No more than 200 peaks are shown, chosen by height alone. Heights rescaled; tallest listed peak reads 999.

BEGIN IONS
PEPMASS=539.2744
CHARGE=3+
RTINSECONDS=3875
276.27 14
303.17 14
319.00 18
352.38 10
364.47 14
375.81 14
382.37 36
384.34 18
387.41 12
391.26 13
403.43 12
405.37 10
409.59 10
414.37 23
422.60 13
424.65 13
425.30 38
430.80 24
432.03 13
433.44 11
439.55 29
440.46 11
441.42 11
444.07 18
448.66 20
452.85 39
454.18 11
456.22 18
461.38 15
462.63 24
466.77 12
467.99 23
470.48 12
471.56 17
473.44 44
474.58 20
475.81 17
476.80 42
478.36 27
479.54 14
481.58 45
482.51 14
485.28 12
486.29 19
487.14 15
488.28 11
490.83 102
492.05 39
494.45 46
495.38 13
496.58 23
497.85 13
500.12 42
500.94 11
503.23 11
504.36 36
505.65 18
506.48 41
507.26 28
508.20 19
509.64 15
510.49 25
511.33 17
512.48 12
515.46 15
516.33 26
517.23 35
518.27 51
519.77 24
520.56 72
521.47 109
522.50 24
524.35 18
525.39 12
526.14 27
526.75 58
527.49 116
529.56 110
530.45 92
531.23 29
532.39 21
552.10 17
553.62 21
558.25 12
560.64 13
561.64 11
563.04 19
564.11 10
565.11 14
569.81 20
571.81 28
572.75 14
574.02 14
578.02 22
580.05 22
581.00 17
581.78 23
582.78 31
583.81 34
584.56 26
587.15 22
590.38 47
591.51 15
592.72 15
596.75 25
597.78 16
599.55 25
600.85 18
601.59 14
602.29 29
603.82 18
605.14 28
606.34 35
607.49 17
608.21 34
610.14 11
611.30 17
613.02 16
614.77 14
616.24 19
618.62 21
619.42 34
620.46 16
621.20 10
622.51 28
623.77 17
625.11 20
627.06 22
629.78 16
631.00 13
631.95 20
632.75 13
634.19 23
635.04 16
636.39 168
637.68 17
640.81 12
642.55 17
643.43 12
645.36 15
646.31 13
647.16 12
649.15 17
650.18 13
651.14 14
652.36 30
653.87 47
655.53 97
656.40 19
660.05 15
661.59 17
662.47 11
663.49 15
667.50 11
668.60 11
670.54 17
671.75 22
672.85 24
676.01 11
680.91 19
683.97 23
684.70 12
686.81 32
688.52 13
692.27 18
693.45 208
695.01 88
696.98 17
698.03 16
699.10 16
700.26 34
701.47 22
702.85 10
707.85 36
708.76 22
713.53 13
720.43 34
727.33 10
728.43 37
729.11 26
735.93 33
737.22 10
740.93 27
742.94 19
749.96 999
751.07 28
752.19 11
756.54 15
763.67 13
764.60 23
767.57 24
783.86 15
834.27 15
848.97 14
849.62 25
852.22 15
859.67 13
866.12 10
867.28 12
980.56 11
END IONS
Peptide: FKSEIDEMYKNLV
How sure: very strong
Elemental formula: C73H114N16O23S; Theoretical neutral mass: 1614.7963 Da; Precursor error: +3.1 ppm; Share of listed intensity explained: 25%; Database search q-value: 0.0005; Measured neutral mass: 1614.801 Da
Identified fragments: 490.83: b8^2, 636.39: y5, 693.45: b11^2, 720.43: b6, 749.96: b12^2

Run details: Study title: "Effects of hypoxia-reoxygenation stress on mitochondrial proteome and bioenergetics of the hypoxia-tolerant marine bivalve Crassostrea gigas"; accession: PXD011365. The origin of the sample is Magallana gigas. Sample details: material: gill mitochondria. Digestion enzyme: trypsin. Which fragmentation method? CID. Fragments were measured at unit resolution, so match them within 0.5 m/z.